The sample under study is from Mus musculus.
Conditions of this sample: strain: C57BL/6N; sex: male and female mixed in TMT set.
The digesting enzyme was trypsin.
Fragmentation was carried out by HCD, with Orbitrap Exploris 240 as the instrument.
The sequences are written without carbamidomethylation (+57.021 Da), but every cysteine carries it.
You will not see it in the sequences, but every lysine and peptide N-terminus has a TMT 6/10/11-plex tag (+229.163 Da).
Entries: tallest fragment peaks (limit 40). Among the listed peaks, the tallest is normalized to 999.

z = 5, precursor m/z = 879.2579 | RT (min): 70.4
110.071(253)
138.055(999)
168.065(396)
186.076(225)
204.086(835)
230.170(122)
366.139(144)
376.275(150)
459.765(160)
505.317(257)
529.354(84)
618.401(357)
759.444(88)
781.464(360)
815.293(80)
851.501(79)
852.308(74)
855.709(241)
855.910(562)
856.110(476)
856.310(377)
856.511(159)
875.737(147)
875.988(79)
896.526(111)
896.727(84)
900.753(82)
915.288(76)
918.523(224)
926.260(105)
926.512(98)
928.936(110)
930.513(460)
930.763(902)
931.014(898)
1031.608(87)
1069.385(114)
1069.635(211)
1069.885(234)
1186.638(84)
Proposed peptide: none found
Observed mass: 4391.253 Da